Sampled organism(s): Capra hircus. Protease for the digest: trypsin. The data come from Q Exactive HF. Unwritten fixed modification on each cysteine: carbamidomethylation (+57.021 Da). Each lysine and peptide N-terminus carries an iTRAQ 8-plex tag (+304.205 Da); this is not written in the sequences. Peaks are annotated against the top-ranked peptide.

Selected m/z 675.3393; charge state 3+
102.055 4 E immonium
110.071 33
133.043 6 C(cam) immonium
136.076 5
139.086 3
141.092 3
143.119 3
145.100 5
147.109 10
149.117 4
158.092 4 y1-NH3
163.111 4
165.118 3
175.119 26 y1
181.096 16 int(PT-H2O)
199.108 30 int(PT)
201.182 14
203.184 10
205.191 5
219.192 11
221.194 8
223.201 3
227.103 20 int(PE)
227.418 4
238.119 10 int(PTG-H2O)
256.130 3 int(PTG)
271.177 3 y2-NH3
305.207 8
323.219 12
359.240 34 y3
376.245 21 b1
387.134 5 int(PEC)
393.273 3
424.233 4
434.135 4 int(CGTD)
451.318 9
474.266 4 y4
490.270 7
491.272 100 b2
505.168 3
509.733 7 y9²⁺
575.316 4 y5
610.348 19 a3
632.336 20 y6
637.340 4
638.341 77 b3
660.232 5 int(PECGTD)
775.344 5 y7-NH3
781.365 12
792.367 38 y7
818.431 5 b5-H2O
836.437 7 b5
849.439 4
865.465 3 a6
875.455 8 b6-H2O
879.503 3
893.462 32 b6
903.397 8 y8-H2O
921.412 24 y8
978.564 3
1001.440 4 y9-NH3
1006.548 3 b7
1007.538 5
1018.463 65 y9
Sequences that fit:
1. ADFPTGIPECGTDALR: 99%
Mods: only the fixed ones; Bonds covered: 13 of 15; Neutral mass: 2022.996 Da; Order taken from the database: P4-T5, A14-L15